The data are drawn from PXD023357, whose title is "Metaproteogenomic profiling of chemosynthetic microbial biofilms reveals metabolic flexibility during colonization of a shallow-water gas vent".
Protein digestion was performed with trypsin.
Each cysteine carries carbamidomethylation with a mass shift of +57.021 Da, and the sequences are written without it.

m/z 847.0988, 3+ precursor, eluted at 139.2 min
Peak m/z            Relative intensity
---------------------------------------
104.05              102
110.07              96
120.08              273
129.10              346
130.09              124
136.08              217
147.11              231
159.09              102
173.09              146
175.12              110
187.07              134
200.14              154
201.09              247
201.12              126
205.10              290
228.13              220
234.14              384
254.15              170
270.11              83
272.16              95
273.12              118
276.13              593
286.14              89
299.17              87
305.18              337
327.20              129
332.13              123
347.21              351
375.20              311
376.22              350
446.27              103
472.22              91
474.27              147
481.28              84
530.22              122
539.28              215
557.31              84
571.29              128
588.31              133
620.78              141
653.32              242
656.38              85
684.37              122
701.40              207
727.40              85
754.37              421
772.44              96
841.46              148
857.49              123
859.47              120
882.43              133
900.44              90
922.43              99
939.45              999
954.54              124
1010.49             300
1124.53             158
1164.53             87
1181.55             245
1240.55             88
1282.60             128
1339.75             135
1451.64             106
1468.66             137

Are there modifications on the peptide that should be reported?
None.

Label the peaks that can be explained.
ion	m/z
y1+ +K	147.11
y2+ +S	234.14
y3+ +A	305.18
y4+ +A	376.22
y5+ +Y	539.28
y6+ +N	653.32
y7+ +T	754.37
y8+ +Q	882.43
y9+ +G	939.45
y10+ +A	1010.49
y11+ +N	1124.53
y12+ +G	1181.55
y13+ +T	1282.60
y15+ +GE	1468.66
b2+ +FG	205.10
b3+ +A	276.13
b4+ +V	375.20
b5+ +V	474.27
b6+ +N	588.31
b7+ +I	701.40
b8+ +A	772.44
b9+ +S	859.47
y1-H2O+	129.10
y1-NH3+	130.09
y9-NH3+	922.43
y12-NH3+	1164.53
y15-NH3+	1451.64
b6-NH3+	571.29
b7-NH3+	684.37
b9-H2O+	841.46
b10-H2O+	954.54
a4+	347.21
a5+	446.27
internal GE	187.07
internal NI-CO	200.14
internal SI	201.12
internal NI	228.13
internal IAS-H2O	254.15
internal IAS	272.16
internal TGN	273.12
internal VGE	286.14
internal NIA	299.17
internal VNI	327.20
Imm-F	120.08
Imm-Y	136.08

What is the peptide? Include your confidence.
FGAVVNIASIVGETGNAGQTNYAASK (confidence 99%)

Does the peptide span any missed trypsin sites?
It has none.

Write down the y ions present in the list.
y1, y2, y3, y4, y5, y6, y7, y8, y9, y10, y11, y12, y13 and y15.

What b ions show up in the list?
b2, b3, b4, b5, b6, b7, b8 and b9.